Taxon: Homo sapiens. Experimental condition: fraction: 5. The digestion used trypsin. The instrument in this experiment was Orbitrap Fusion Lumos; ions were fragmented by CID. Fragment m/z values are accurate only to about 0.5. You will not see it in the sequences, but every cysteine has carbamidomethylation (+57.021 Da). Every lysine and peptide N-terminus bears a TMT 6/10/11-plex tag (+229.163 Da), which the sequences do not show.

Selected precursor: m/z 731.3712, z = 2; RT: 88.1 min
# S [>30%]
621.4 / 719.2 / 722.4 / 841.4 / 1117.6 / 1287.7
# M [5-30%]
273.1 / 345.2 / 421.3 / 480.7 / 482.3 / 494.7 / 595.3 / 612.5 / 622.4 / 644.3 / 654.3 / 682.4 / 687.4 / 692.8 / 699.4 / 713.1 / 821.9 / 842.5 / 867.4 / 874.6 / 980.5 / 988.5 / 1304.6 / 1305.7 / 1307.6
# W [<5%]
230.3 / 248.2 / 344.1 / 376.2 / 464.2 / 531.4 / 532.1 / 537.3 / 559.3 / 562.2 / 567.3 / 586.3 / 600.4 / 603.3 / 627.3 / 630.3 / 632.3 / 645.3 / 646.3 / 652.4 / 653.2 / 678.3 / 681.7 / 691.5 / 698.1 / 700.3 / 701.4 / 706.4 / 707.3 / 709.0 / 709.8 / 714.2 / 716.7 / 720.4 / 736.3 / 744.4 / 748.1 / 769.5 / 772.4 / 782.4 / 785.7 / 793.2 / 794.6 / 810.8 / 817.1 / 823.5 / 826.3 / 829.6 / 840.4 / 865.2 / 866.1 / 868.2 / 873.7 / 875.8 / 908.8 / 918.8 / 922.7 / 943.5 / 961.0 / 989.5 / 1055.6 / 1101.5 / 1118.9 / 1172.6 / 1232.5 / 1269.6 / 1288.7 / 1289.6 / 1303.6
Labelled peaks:
y5	621.4
y6	736.3
y7	867.4
y8	980.5
y9	1117.6
b1	345.2
b2	482.3
b3	595.3
b5	841.4
b5^2	421.3
b6	988.5
b7	1101.5
b8	1172.6
b9	1287.7
b9^2	644.3
y2-NH3	273.1
y5-H2O	603.3
b2-H2O	464.2
b5-H2O	823.5
b9-H2O	1269.6
a3	567.3
precursor-H2O^2	722.4
y5 M+1	622.4
b5 M+1	842.5
b6 M+1	989.5
b9 M+1	1288.7
Peptide call: DHLMDFLADR (99%)
Modifications: only the fixed ones
Molecular formula: C61[13C]4H101N16[15N]O19S
Calculated mass: 1460.7285 Da
Precursor mass error: -0.4 ppm
Cleavages seen: 9 of 9
Protein: Complement component 1 Q subcomponent-binding protein, mitochondrial (C1QBP, Q07021)
Location: 237-246
Species: Homo sapiens
Neutral mass: 1460.728 Da
Residues the ladder does not order: none